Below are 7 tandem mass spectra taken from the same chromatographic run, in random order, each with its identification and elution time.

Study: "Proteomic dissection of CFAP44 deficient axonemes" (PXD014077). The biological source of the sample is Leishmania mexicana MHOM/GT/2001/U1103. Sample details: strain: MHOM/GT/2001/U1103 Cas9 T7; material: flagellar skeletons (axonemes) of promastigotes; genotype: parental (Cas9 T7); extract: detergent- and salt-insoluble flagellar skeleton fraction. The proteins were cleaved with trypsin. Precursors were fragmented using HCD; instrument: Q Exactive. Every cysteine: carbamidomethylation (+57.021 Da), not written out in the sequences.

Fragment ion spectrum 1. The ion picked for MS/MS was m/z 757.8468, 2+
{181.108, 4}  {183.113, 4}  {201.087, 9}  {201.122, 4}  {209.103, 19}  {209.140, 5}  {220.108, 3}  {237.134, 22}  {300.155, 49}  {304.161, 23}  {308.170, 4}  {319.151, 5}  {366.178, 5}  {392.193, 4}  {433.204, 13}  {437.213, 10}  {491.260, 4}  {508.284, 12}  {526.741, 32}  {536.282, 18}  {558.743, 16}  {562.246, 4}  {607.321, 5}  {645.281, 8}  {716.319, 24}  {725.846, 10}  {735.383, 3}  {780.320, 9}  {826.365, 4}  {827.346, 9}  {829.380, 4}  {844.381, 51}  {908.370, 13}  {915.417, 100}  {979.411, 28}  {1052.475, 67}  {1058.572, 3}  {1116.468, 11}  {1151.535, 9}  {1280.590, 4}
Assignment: VAEVHAQAM[Oxidation]EEER (99%)
Peak labels:
{181.108, 4}[?]  {183.113, 4}[?]  {201.087, 9}[?]  {201.122, 4}[?]  {209.103, 19}[?]  {209.140, 5}[?]  {220.108, 3}[?]  {237.134, 22}[?]  {300.155, 49}[b3]  {304.161, 23}[y2]  {308.170, 4}[VHA internal]  {319.151, 5}[?]  {366.178, 5}[EVH internal]  {392.193, 4}[?]  {433.204, 13}[y3]  {437.213, 10}[AEVH internal]  {491.260, 4}[?]  {508.284, 12}[a5]  {526.741, 32}[y9-CH4SO++]  {536.282, 18}[b5]  {558.743, 16}[y9++]  {562.246, 4}[y4]  {607.321, 5}[b6]  {645.281, 8}[y5-CH4SO]  {716.319, 24}[y6-CH4SO]  {725.846, 10}[parent-CH4SO++]  {735.383, 3}[b7]  {780.320, 9}[y6]  {826.365, 4}[?]  {827.346, 9}[?]  {829.380, 4}[?]  {844.381, 51}[y7-CH4SO]  {908.370, 13}[y7]  {915.417, 100}[y8-CH4SO]  {979.411, 28}[y8]  {1052.475, 67}[y9-CH4SO]  {1058.572, 3}[?]  {1116.468, 11}[y9]  {1151.535, 9}[y10-CH4SO]  {1280.590, 4}[y11-CH4SO]
Eluted at 16.2 min

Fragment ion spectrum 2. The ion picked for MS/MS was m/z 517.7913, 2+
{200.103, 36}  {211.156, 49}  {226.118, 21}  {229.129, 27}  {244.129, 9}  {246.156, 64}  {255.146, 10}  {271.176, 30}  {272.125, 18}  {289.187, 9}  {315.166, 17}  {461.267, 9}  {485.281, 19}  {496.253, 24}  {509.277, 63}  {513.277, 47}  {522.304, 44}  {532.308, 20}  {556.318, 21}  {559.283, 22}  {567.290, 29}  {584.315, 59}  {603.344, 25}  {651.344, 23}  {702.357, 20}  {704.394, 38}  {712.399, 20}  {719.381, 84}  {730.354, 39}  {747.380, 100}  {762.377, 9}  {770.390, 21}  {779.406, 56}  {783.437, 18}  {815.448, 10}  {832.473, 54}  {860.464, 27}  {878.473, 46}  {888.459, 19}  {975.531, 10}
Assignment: RVQEAYIR (99%)
Peak labels:
{200.103, 36}[?]  {211.156, 49}[?]  {226.118, 21}[?]  {229.129, 27}[?]  {244.129, 9}[?]  {246.156, 64}[?]  {255.146, 10}[?]  {271.176, 30}[y2-NH3]  {272.125, 18}[?]  {289.187, 9}[?]  {315.166, 17}[?]  {461.267, 9}[?]  {485.281, 19}[a4]  {496.253, 24}[b4-NH3]  {509.277, 63}[parent-NH3++]  {513.277, 47}[b4]  {522.304, 44}[y4]  {532.308, 20}[?]  {556.318, 21}[a5]  {559.283, 22}[?]  {567.290, 29}[b5-NH3]  {584.315, 59}[b5]  {603.344, 25}[?]  {651.344, 23}[y5]  {702.357, 20}[?]  {704.394, 38}[?]  {712.399, 20}[?]  {719.381, 84}[a6]  {730.354, 39}[b6-NH3]  {747.380, 100}[b6]  {762.377, 9}[y6-NH3]  {770.390, 21}[?]  {779.406, 56}[y6]  {783.437, 18}[?]  {815.448, 10}[?]  {832.473, 54}[a7]  {860.464, 27}[b7]  {878.473, 46}[y7]  {888.459, 19}[?]  {975.531, 10}[?]
Probably mixed in: AGAMTAATAAAK [z=2] - b3 200.103, y3 289.187, y6 532.308, y7 603.344, y8 704.394
Eluted at 20.1 min

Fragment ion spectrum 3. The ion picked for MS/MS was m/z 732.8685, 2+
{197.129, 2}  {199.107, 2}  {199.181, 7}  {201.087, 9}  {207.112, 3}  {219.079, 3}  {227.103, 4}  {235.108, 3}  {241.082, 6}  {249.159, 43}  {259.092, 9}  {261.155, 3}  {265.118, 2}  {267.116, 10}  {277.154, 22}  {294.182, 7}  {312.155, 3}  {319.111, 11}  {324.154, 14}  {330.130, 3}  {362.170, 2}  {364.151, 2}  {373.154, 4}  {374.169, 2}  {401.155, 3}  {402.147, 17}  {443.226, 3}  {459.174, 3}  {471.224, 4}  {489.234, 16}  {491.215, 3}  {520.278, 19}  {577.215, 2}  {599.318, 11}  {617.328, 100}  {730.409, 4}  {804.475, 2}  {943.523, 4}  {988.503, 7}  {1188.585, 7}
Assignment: LYAEEELPPEFK (99%)
Peak labels:
{197.129, 2}[?]  {199.107, 2}[PE-CO internal]  {199.181, 7}[?]  {201.087, 9}[AE internal]  {207.112, 3}[YA-CO internal]  {219.079, 3}[?]  {227.103, 4}[PE internal]  {235.108, 3}[YA internal]  {241.082, 6}[EE-H2O internal]  {249.159, 43}[a2]  {259.092, 9}[EE internal]  {261.155, 3}[?]  {265.118, 2}[?]  {267.116, 10}[?]  {277.154, 22}[b2]  {294.182, 7}[y2]  {312.155, 3}[?]  {319.111, 11}[?]  {324.154, 14}[PPE internal]  {330.130, 3}[AEE internal]  {362.170, 2}[?]  {364.151, 2}[YAE internal]  {373.154, 4}[?]  {374.169, 2}[PEF internal]  {401.155, 3}[?]  {402.147, 17}[?]  {443.226, 3}[?]  {459.174, 3}[AEEE internal]  {471.224, 4}[PPEF internal]  {489.234, 16}[?]  {491.215, 3}[?]  {520.278, 19}[y4]  {577.215, 2}[?]  {599.318, 11}[y5-H2O]  {617.328, 100}[y5]  {730.409, 4}[y6]  {804.475, 2}[?]  {943.523, 4}[?]  {988.503, 7}[y8]  {1188.585, 7}[y10]
Eluted at 53.5 min

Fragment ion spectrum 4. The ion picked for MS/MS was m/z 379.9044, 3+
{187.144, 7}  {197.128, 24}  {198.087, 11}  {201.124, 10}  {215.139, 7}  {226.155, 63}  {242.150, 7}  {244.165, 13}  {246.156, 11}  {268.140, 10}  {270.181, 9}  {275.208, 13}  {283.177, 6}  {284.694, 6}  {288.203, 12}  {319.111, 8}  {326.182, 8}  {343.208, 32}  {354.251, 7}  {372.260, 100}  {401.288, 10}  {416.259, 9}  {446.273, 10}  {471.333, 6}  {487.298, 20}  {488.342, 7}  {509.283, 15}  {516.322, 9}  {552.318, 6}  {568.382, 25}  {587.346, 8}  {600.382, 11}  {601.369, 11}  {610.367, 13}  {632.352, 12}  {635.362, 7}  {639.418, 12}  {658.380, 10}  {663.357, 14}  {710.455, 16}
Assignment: GTGIVAAPVPKK (99%)
Peak labels:
{187.144, 7}[?]  {197.128, 24}[?]  {198.087, 11}[b3-H2O]  {201.124, 10}[?]  {215.139, 7}[?]  {226.155, 63}[?]  {242.150, 7}[VAA internal]  {244.165, 13}[?]  {246.156, 11}[?]  {268.140, 10}[?]  {270.181, 9}[GIV internal]  {275.208, 13}[y2]  {283.177, 6}[?]  {284.694, 6}[y5++]  {288.203, 12}[?]  {319.111, 8}[?]  {326.182, 8}[?]  {343.208, 32}[?]  {354.251, 7}[y3-H2O]  {372.260, 100}[y3]  {401.288, 10}[?]  {416.259, 9}[?]  {446.273, 10}[?]  {471.333, 6}[y4]  {487.298, 20}[b11-H2O++]  {488.342, 7}[?]  {509.283, 15}[?]  {516.322, 9}[?]  {552.318, 6}[b7-H2O]  {568.382, 25}[y5]  {587.346, 8}[?]  {600.382, 11}[?]  {601.369, 11}[?]  {610.367, 13}[?]  {632.352, 12}[?]  {635.362, 7}[?]  {639.418, 12}[y6]  {658.380, 10}[?]  {663.357, 14}[?]  {710.455, 16}[y7]
Eluted at 25.5 min

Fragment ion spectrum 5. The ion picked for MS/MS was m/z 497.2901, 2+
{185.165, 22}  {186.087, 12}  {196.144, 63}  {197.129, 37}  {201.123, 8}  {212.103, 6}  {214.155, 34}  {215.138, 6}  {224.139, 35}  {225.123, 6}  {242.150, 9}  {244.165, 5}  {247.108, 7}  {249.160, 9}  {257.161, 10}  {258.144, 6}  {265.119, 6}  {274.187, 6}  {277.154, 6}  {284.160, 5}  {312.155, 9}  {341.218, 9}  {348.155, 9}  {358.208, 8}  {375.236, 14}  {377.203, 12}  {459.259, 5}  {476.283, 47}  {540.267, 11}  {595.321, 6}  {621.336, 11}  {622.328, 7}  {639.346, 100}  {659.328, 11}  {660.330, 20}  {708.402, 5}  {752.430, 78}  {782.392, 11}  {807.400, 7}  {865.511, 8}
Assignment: QLIYTTVR (99%)
Peak labels:
{185.165, 22}[?]  {186.087, 12}[?]  {196.144, 63}[?]  {197.129, 37}[?]  {201.123, 8}[TV internal]  {212.103, 6}[?]  {214.155, 34}[a2]  {215.138, 6}[?]  {224.139, 35}[b2-H2O]  {225.123, 6}[b2-NH3]  {242.150, 9}[b2]  {244.165, 5}[?]  {247.108, 7}[YT-H2O internal]  {249.160, 9}[IY-CO internal]  {257.161, 10}[y2-NH3]  {258.144, 6}[?]  {265.119, 6}[YT internal]  {274.187, 6}[y2]  {277.154, 6}[IY internal]  {284.160, 5}[?]  {312.155, 9}[?]  {341.218, 9}[?]  {348.155, 9}[?]  {358.208, 8}[y3-NH3]  {375.236, 14}[y3]  {377.203, 12}[?]  {459.259, 5}[y4-NH3]  {476.283, 47}[y4]  {540.267, 11}[?]  {595.321, 6}[?]  {621.336, 11}[y5-H2O]  {622.328, 7}[?]  {639.346, 100}[y5]  {659.328, 11}[?]  {660.330, 20}[?]  {708.402, 5}[?]  {752.430, 78}[y6]  {782.392, 11}[?]  {807.400, 7}[?]  {865.511, 8}[y7]
Eluted at 36.8 min

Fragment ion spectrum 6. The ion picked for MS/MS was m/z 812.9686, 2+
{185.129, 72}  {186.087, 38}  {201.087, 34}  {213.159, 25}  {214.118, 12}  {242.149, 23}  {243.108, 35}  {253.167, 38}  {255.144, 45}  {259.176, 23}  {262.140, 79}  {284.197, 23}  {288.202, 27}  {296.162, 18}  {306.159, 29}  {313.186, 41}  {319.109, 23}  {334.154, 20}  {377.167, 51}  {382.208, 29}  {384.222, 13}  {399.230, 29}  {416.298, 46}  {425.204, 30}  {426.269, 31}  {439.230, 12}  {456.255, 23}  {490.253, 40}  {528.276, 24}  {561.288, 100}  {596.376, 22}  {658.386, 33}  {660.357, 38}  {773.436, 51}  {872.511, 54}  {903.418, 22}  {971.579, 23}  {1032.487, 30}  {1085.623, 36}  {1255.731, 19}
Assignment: LAGQGINVVLVALDDK (99%)
Peak labels:
{185.129, 72}[b2]  {186.087, 38}[GQ internal]  {201.087, 34}[?]  {213.159, 25}[VL internal]  {214.118, 12}[NV internal]  {242.149, 23}[b3]  {243.108, 35}[GQG internal]  {253.167, 38}[?]  {255.144, 45}[?]  {259.176, 23}[?]  {262.140, 79}[y2]  {284.197, 23}[LVA internal]  {288.202, 27}[?]  {296.162, 18}[?]  {306.159, 29}[?]  {313.186, 41}[NVV internal]  {319.109, 23}[?]  {334.154, 20}[?]  {377.167, 51}[y3]  {382.208, 29}[?]  {384.222, 13}[GINV internal]  {399.230, 29}[?]  {416.298, 46}[?]  {425.204, 30}[?]  {426.269, 31}[INVV internal]  {439.230, 12}[?]  {456.255, 23}[?]  {490.253, 40}[y4]  {528.276, 24}[?]  {561.288, 100}[y5]  {596.376, 22}[?]  {658.386, 33}[?]  {660.357, 38}[y6]  {773.436, 51}[y7]  {872.511, 54}[y8]  {903.418, 22}[?]  {971.579, 23}[y9]  {1032.487, 30}[?]  {1085.623, 36}[y10]  {1255.731, 19}[y12]
Eluted at 70.9 min

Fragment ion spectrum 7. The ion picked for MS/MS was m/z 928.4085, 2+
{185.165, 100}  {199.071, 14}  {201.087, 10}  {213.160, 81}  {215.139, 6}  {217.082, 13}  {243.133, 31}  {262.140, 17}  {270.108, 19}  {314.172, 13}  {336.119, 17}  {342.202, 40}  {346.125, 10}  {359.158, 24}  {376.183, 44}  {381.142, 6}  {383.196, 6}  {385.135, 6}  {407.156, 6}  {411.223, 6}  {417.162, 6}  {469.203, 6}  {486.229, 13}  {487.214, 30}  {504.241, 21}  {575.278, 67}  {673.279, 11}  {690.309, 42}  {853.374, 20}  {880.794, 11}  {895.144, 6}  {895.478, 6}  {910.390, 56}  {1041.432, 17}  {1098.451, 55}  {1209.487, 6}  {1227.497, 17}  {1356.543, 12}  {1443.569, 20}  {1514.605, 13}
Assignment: VLEASEEGMGYDAQNDK (99%)
Peak labels:
{185.165, 100}[a2]  {199.071, 14}[SE-H2O internal]  {201.087, 10}[EA internal]  {213.160, 81}[b2]  {215.139, 6}[LE-CO internal]  {217.082, 13}[SE internal]  {243.133, 31}[LE internal]  {262.140, 17}[y2]  {270.108, 19}[?]  {314.172, 13}[LEA internal]  {336.119, 17}[GYD internal]  {342.202, 40}[b3]  {346.125, 10}[SEE internal]  {359.158, 24}[y3-NH3]  {376.183, 44}[y3]  {381.142, 6}[?]  {383.196, 6}[?]  {385.135, 6}[?]  {407.156, 6}[GYDA internal]  {411.223, 6}[?]  {417.162, 6}[EASE internal]  {469.203, 6}[?]  {486.229, 13}[y4-H2O]  {487.214, 30}[y4-NH3]  {504.241, 21}[y4]  {575.278, 67}[y5]  {673.279, 11}[y6-NH3]  {690.309, 42}[y6]  {853.374, 20}[y7]  {880.794, 11}[?]  {895.144, 6}[?]  {895.478, 6}[?]  {910.390, 56}[y8]  {1041.432, 17}[y9]  {1098.451, 55}[y10]  {1209.487, 6}[y11-H2O]  {1227.497, 17}[y11]  {1356.543, 12}[y12]  {1443.569, 20}[y13]  {1514.605, 13}[y14]
Eluted at 33.0 min